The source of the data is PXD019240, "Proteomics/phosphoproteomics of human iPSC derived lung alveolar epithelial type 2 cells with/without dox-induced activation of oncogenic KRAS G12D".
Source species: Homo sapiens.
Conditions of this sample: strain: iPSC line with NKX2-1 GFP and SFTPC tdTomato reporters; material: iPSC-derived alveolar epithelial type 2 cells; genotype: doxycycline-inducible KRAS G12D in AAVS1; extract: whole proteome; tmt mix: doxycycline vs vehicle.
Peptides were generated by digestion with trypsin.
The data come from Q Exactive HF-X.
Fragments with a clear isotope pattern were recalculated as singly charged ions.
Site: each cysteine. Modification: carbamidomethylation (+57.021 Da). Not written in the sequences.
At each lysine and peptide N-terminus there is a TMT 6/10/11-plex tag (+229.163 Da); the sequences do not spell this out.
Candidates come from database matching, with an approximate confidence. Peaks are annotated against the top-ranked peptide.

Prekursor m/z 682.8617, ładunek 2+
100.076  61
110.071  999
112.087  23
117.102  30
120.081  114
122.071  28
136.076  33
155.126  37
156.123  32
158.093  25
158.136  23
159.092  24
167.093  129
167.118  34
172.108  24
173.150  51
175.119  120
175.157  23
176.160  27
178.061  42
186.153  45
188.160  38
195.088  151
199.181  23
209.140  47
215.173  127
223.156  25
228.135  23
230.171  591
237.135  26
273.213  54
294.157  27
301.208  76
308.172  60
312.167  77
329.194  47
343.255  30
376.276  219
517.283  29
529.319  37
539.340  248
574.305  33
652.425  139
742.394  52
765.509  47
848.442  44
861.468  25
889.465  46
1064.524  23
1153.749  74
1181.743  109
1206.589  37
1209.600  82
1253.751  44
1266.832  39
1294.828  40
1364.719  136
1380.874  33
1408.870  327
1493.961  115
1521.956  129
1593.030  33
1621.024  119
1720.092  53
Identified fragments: y1 +R at 175.119, y3 +PG at 329.194, y5(2+) +FF at 312.167, y8 +GPA at 848.442, y10 +SE at 1064.524, b1 +A at 301.208, b3 +SE at 517.283, b4 +G at 574.305, b6 +PA at 742.394, b7 +F at 889.465, y1-NH3 at 158.093, a1 at 273.213, a7 at 861.468, precursor at 1364.719, imm R-NH3 at 112.087, imm F at 120.081, cleaved tag at 230.171
Top candidate: ASEGPAFFPGR
Confidence: highly likely, 90%
PTMs: only the fixed ones
Elemental formula: C60[13C]4H94N15[15N]O17
Precursor mass error: +0.1 ppm
Observed mass: 1363.709 Da